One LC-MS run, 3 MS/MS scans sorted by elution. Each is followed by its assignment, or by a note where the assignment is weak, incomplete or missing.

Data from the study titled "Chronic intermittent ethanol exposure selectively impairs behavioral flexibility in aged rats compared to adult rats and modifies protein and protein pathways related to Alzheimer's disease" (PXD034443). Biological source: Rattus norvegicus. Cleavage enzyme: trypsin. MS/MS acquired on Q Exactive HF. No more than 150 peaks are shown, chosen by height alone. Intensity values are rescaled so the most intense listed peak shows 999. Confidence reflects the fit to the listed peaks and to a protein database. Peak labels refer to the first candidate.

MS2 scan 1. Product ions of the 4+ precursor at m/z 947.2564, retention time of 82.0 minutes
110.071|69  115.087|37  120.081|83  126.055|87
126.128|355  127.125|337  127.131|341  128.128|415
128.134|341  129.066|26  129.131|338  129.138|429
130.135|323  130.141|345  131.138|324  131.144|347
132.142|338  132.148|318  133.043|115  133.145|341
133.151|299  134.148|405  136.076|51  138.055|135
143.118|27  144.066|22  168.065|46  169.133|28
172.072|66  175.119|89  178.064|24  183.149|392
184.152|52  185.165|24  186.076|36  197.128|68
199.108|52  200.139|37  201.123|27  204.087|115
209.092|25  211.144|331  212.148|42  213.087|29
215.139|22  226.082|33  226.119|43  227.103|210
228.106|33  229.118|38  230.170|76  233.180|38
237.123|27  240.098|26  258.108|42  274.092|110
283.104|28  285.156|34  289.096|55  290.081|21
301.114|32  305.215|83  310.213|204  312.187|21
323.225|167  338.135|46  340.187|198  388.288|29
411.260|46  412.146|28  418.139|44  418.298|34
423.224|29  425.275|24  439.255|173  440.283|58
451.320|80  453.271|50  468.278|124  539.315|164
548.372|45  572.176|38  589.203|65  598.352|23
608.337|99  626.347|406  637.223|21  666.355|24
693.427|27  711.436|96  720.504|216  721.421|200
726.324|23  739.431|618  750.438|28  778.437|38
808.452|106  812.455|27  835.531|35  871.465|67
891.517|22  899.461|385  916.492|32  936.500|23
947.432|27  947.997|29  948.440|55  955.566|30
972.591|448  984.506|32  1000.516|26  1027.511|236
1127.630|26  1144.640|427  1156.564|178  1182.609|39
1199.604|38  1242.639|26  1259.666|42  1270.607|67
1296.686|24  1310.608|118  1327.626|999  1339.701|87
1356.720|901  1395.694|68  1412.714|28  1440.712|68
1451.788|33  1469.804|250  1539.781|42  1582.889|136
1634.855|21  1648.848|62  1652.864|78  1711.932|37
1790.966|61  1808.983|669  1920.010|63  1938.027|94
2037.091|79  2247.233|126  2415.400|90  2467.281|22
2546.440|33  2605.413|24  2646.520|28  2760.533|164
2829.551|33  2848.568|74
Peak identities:
y1 +R 175.119
y3 +LK(tmtpro) 720.504
y4 +D 835.531
y5 +H 972.591
y7 +GD 1144.640
y8 +D 1259.666
y9 +P 1356.720
y10 +L 1469.804
y11 +I 1582.889
y12 +E 1711.932
y13 +P 1808.983
y14 +E 1938.027
y15 +V 2037.091
y17 +PI 2247.233
b1 +(tmtpro)-Y 468.278
b2 +A 539.315
b3 +S 626.347
b4 +I 739.431
b5 +C(cam) 899.461
b6 +Q 1027.511
b8 +QN(deam) 1270.607
b9 +G 1327.626
b10 +I 1440.712
b11 +V 1539.781
y5-NH3 955.566
y8-NH3 1242.639
y9-NH3 1339.701
y10-H2O 1451.788
y13-H2O 1790.966
y14-H2O 1920.010
b3-H2O 608.337
b4-H2O 721.421
b9-NH3 1310.608
a1 440.283
a3 598.352
a4 711.436
a5 871.465
a10 1412.714
int VP-CO 169.133
int PI-CO 183.149
int VP 197.128
int EP-CO 199.108
int SI 201.123
int EP-H2O 209.092
int PI 211.144
int PD 213.087
int EP 227.103
int VE 229.118
int C(cam)Q 289.096
int QN(deam)G 301.114
int IVP 310.213
int PEI 340.187
int PIVE 439.255
int PEIL 453.271
int PDGDHD 637.223
immonium H 110.071
immonium C(cam) 133.043
immonium Y 136.076
intact tag 305.215
reporter ion 126.128
reporter ion 127.125
reporter ion 127.131
reporter ion 128.128
reporter ion 128.134
reporter ion 129.131
reporter ion 129.138
reporter ion 130.135
reporter ion 130.141
reporter ion 131.138
reporter ion 131.144
reporter ion 132.142
reporter ion 132.148
reporter ion 133.145
reporter ion 133.151
reporter ion 134.148
int PI-CO iso1 184.152
int PI iso1 212.148
int EP iso1 228.106
Potential peptides:
1) (tmtpro)-YASIC(cam)QQN(deam)GIVPIVEPEILPDGDHDLK(tmtpro)R (55%)
2) (tmtpro)-YASIC(cam)QQ(deam)NGIVPIVEPEILPDGDHDLK(tmtpro)R (45%)

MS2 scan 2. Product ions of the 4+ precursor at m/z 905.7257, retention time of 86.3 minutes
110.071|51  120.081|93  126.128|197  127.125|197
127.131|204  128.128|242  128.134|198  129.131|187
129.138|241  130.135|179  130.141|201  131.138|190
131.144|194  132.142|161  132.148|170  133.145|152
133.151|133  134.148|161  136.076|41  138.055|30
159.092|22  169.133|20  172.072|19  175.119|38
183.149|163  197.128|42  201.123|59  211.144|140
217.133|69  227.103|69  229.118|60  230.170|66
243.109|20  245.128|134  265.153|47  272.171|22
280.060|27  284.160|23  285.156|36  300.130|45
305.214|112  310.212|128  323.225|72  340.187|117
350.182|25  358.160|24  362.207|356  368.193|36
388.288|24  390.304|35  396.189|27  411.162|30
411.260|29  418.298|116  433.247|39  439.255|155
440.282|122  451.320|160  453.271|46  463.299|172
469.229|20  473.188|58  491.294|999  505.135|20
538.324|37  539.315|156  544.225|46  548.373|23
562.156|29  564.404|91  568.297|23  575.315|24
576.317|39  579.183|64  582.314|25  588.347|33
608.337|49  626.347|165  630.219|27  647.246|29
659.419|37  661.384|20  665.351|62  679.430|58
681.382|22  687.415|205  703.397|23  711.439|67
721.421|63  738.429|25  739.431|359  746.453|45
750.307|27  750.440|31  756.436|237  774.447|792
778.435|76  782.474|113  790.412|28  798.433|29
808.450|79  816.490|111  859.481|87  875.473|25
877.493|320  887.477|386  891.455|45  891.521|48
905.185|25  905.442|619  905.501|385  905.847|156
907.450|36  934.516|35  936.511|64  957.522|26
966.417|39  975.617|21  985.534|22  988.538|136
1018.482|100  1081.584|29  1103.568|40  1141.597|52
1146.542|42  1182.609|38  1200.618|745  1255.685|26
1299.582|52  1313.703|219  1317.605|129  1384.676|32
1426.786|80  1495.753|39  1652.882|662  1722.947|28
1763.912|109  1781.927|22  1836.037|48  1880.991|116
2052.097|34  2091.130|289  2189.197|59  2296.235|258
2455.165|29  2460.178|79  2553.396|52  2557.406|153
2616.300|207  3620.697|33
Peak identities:
y1 +K(tmtpro) 451.320
y2 +L 564.404
y3 +D 679.430
y4 +H 816.490
y6 +GD 988.538
y7 +D 1103.568
y8 +P 1200.618
y9 +L 1313.703
y10 +I 1426.786
y12 +PE 1652.882
y13 +E 1781.927
y14 +V 1880.991
y16 +PI 2091.130
b2 +(tmtpro)-YA 539.315
b3 +S 626.347
b4 +I 739.431
b6 +C(triox)Q 1018.482
b7 +Q 1146.542
b9 +NG 1317.605
y8-H2O 1182.609
y13-H2O 1763.912
b3-H2O 608.337
b4-H2O 721.421
a1 440.282
a4 711.439
int NGI 285.156
int QNG 300.130
int IVP 310.212
int PEI 340.187
int PIVE 439.255
int PEIL 453.271
int EPEI 469.229
int PIVEPE 665.351
immonium H 110.071
immonium Y 136.076
intact tag 305.214
reporter ion 126.128
reporter ion 127.125
reporter ion 127.131
reporter ion 128.128
reporter ion 128.134
reporter ion 129.131
reporter ion 129.138
reporter ion 130.135
reporter ion 130.141
reporter ion 131.138
reporter ion 131.144
reporter ion 132.142
reporter ion 132.148
reporter ion 133.145
reporter ion 133.151
reporter ion 134.148
Potential peptides:
1) (tmtpro)-YASIC(triox)QQNGIVPIVEPEILPDGDHDLK(tmtpro) (90%)
Order taken from the database: Y1-A2, C5-Q6, N8-G9, I10-V11, P12-I13, P16-E17, G22-D23

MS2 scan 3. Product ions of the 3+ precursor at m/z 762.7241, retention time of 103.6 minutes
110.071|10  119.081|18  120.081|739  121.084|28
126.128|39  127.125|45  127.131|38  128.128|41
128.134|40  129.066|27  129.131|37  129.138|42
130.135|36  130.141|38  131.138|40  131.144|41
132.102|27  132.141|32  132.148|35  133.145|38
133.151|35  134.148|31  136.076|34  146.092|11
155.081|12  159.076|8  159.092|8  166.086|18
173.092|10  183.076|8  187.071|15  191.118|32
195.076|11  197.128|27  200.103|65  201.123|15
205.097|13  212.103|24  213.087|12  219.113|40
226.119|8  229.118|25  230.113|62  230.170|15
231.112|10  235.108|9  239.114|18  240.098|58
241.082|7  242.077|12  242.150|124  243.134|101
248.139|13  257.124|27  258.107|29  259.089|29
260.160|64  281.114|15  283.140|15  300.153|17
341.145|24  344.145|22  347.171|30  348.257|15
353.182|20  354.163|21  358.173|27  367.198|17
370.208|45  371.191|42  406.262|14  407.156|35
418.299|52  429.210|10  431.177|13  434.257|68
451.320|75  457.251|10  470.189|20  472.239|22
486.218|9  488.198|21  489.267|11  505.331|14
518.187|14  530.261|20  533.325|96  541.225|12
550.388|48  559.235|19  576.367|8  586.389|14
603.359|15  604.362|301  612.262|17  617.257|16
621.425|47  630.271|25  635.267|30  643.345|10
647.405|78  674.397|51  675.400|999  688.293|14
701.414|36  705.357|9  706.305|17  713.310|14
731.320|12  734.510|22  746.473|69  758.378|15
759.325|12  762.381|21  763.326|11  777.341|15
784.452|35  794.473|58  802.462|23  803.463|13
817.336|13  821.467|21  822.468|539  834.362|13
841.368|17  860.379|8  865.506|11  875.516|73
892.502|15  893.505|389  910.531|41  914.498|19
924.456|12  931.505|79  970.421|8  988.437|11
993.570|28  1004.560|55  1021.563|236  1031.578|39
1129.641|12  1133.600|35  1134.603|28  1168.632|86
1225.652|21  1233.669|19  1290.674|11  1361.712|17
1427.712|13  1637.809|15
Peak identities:
y2 +QL 260.160
y4 +TQ 489.267
b1 +(tmtpro)-E 434.257
b2 +V 533.325
b3 +A 604.362
b4 +A 675.400
b5 +F 822.468
b6 +A 893.505
b7 +Q 1021.563
b8 +F 1168.632
b9 +G 1225.652
b11 +SD 1427.712
y2-H2O 242.150
y2-NH3 243.134
y3-H2O 370.208
y3-NH3 371.191
y4-NH3 472.239
b13-H2O 1637.809
a1 406.262
a2 505.331
a3 576.367
a4 647.405
a5 794.473
a6 865.506
a7 993.570
int AT-H2O 155.081
int DA-CO 159.076
int AT 173.092
int DA 187.071
int AF-CO 191.118
int AQ 200.103
int DL-CO 201.123
int FG 205.097
int TQ-H2O 212.103
int AF 219.113
int DL 229.118
int TQ 230.113
int QQ 257.124
int DAA 258.107
int LDA 300.153
int DLD 344.145
int FAQ 347.171
int TQQ 358.173
int FGSD 407.156
int ATQQ 429.210
int SDLD 431.177
immonium F 120.081
reporter ion 126.128
reporter ion 127.125
reporter ion 127.131
reporter ion 128.128
reporter ion 128.134
reporter ion 129.131
reporter ion 129.138
reporter ion 130.135
reporter ion 130.141
reporter ion 131.138
reporter ion 131.144
reporter ion 132.141
reporter ion 132.148
reporter ion 133.145
reporter ion 133.151
reporter ion 134.148
immonium F iso1 121.084
Potential peptides:
1) (tmtpro)-EVAAFAQFGSDLDAATQQL (99%)
Order taken from the database: S10-D11, L12-A15, T16-Q17, Q18-L19